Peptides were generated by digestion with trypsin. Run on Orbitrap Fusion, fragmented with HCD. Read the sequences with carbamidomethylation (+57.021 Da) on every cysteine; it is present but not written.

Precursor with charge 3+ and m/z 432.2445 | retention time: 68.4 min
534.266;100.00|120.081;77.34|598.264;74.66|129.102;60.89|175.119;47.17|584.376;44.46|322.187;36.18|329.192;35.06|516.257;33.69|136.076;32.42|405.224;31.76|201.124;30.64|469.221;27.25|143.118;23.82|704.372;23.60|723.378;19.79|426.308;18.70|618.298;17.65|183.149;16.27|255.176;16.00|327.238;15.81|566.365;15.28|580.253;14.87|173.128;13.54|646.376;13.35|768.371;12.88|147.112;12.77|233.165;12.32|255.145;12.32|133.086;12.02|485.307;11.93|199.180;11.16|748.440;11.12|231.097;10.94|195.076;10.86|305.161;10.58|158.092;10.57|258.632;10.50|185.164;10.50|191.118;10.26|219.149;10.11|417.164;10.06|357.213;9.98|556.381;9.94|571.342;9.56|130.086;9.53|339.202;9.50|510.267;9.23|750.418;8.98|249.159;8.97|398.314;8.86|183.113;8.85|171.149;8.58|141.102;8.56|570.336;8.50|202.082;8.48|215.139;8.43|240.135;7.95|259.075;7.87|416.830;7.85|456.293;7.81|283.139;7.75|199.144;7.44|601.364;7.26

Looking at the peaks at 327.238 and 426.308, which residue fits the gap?
Delta = 99.070; match: valine (V) (residue mass 99.068).

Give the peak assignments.
  175.119 y1 +R
  322.187 y2 +F
  469.221 y3 +M(ox)
  598.264 y4 +E
  768.371 y6 +GI
  327.238 b3 +KVV
  426.308 b4 +V
  584.376 b6 +TG
  158.092 y1-NH3
  305.161 y2-NH3
  405.224 y3-CH4SO
  534.266 y4-CH4SO
  580.253 y4-H2O
  704.372 y6-CH4SO
  255.176 b5-H2O²⁺
  566.365 b6-H2O
  398.314 a4
  556.381 a6
  357.213 internal-VVTG
  120.081 imm. F

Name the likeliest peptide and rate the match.
KVVVTGIEM(ox)FR
Chance of being right: 99%

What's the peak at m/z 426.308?
Identity of m/z 426.308: b4 - the first 4 residues (KVVV), charge 1+.

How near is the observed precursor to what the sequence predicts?
The calculated value is m/z 432.2444, and the resulting error is +0.1 ppm.

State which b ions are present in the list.
b3, b4 and b6.

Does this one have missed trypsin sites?
Yes, 1: after K1.